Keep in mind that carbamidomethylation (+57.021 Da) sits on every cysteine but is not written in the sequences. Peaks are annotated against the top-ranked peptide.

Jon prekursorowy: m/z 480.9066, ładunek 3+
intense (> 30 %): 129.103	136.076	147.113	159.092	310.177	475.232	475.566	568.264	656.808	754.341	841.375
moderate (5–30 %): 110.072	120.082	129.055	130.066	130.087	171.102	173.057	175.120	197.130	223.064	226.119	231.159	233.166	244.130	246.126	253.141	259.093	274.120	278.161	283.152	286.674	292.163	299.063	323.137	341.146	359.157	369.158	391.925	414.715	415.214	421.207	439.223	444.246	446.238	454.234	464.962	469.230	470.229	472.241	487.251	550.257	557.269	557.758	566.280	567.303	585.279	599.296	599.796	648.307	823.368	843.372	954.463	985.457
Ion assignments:
147.113  y1
310.177  y2
439.223  y3
568.264  y4
754.341  y5
841.375  y6
954.463  y7
599.296  y9++
656.808  y10++
244.130  b2
359.157  b3
487.251  b4
129.103  y1-H2O
130.087  y1-NH3
421.207  y3-H2O
550.257  y4-H2O
369.158  y5-NH3++
823.368  y6-H2O
226.119  b2-H2O
341.146  b3-H2O
470.229  b4-NH3
985.457  b8-NH3
557.269  b9-H2O++
557.758  b9-NH3++
475.232  precursor-NH3+++
246.126  internal-SW-CO
259.093  internal-EE
274.120  internal-SW
444.246  internal-DKIS
472.241  internal-DDKI
136.076  immonium Y
159.092  immonium W
475.566  precursor-NH3+++ iso1
599.796  y9++ iso1
Call: KDDKISWEEYK 99%
Mods: none
Monoisotopic mass: 1439.6933 Da
Cleavages seen: 10 of 10
Protein match: Reticulocalbin-1 (RCN1, Q15293)
Protein's organism: Homo sapiens
Observed mass: 1439.698 Da
Order not shown by the fragments: none

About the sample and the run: Origin (species): Homo sapiens. The peptide ions were fragmented by HCD.